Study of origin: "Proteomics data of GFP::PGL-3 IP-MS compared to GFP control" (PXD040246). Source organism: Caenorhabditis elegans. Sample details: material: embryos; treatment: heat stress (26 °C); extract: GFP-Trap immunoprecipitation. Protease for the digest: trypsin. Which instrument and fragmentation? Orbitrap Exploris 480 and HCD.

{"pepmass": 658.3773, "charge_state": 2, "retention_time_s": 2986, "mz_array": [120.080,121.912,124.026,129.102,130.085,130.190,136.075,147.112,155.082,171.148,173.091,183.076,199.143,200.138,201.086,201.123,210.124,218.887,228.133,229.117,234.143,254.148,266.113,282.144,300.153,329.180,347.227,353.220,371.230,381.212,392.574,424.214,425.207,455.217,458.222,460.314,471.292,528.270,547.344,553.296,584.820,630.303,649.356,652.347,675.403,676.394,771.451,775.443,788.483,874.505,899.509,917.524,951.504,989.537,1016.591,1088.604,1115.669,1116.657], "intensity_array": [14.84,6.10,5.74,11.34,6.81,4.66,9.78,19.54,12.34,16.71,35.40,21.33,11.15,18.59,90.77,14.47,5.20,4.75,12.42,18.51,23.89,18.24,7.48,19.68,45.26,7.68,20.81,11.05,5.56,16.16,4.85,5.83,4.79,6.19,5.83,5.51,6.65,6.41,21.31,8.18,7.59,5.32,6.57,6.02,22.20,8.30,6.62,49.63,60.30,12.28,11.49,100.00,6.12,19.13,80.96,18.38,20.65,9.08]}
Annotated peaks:
mz,ion
129.102,y1-H2O
130.085,y1-NH3
147.112,y1
171.148,int(VV-CO)
173.091,a2
183.076,b2-H2O
199.143,int(VV)
201.086,b2
201.123,int(SI)
229.117,int(VE)
234.143,y2
282.144,b3-H2O
300.153,b3
329.180,int(LQS)
347.227,y3
381.212,b4-H2O
458.222,int(ELQS)
460.314,y4
528.270,b5
547.344,y5
675.403,y6
771.451,y7-NH3
788.483,y7
899.509,y8-H2O
917.524,y8
951.504,b9-H2O
1016.591,y9
1115.669,y10
Candidates, best first:
1) EAVVELQSILSK 0.99
Mods: none | Elemental formula: C58H102N14O20 | Mass error: +0.4 ppm | Intensity explained: 70% | Source protein: Piwi domain-containing protein (vsra-1, A0ACB0XJX6) | Taxon: Caenorhabditis elegans | Precursor neutral mass: 1314.740 Da | Order not fixed by the main ion series: E1-A2